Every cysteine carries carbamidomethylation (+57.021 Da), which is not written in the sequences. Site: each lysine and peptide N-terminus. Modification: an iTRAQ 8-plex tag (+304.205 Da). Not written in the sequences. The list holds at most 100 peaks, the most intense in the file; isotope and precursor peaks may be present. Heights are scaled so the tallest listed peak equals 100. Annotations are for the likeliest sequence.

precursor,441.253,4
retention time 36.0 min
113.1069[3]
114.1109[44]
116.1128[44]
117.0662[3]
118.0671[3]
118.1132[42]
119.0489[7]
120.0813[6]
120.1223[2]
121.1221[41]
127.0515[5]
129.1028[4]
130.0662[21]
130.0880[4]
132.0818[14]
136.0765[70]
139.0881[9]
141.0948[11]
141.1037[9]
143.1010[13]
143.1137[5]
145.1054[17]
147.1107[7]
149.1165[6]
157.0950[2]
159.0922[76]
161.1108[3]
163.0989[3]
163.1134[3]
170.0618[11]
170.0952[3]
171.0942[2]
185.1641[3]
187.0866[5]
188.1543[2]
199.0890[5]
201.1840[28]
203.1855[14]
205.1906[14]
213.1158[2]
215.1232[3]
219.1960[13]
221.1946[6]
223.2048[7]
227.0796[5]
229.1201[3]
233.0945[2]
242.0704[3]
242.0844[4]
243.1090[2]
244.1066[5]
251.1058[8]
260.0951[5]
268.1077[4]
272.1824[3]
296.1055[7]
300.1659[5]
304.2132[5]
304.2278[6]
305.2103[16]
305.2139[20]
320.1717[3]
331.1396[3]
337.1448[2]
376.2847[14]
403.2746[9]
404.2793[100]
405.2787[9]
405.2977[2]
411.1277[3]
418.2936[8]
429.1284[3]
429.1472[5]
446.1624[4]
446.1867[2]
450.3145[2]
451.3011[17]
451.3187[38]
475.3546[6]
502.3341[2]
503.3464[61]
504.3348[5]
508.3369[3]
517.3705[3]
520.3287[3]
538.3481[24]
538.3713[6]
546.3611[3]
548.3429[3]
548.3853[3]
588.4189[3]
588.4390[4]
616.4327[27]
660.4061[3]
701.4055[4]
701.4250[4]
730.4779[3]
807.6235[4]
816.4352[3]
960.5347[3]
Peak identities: 451.3187 -> y1, 538.3481 -> y2, 701.4055 -> y3, 816.4352 -> y4, 404.2793 -> b1, 503.3464 -> b2, 616.4327 -> b3, 520.3287 -> y2-H2O, 376.2847 -> a1, 475.3546 -> a2, 588.4390 -> a3, 244.1066 -> WG internal, 331.1396 -> WGS internal, 446.1624 -> WGSD internal, 136.0765 -> immonium Y, 159.0922 -> immonium W, 305.2103 -> whole tag, 113.1069 -> tag reporter, 114.1109 -> tag reporter, 116.1128 -> tag reporter, 118.1132 -> tag reporter, 120.1223 -> tag reporter, 121.1221 -> tag reporter, 405.2787 -> b1 iso1
Best candidate: VVLWGSDYSK
Confidence: 0.99
Other candidates: -
Modifications: only the fixed ones | Chemical formula: C68[13C]14H128N18[15N]2O22 | Monoisotopic mass: 1760.9922 Da | Matched intensity: 58% | Backbone bonds with an ion: 7 of 9 | Protein: EMAP like 2 (EML2, A0ABI8AKQ9) | Position in protein: 518-527 | Species: Felis catus | Observed mass: 1760.983 Da

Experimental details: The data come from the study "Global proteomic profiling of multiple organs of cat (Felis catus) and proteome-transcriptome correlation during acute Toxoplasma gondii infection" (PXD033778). Sample source (organism): Felis catus. The sample: time: 7 days post-infection. Digestion of the proteins employed trypsin. What were the spectra measured on? TripleTOF 5600.